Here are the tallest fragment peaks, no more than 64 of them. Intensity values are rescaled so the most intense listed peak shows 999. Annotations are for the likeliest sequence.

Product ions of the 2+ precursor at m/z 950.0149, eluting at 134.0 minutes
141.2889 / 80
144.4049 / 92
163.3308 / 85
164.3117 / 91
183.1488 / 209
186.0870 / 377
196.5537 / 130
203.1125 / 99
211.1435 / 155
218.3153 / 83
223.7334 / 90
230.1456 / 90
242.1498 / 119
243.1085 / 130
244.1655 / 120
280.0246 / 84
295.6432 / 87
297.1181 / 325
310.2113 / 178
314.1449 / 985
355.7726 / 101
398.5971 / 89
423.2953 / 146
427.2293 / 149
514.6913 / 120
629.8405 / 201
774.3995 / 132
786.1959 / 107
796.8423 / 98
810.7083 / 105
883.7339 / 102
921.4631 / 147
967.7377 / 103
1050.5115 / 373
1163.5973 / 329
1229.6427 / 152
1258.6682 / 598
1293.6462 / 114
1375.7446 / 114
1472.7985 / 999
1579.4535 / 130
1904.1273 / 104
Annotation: {"183.1488": "internal LP-28", "186.0870": "b2", "211.1435": "internal LP", "242.1498": "internal QL", "243.1085": "internal NQ", "244.1655": "y2", "297.1181": "b3-17", "310.2113": "internal PLV", "314.1449": "b3", "423.2953": "internal LPLV", "427.2293": "b4", "774.3995": "y7", "921.4631": "y8", "1050.5115": "y9", "1163.5973": "y10", "1375.7446": "y12", "1472.7985": "y13"}
Potential peptides:
#1 ANQLPLVIEFTEQTAPK (99%)
Modified residues: none
Formula: C86H139N21O27
Error: +0.2 ppm
Bonds covered: 9 of 16
Stretches of unproven order: A1-N2, L6-V7, T11-A15, P16-K17

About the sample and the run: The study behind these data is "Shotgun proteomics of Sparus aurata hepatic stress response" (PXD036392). In terms of species, the sample is from Sparus aurata. Recorded for this sample: material: liver; trial: hypoxia; time: 48 h. Protease used: trypsin. Spectra were acquired on Q Exactive.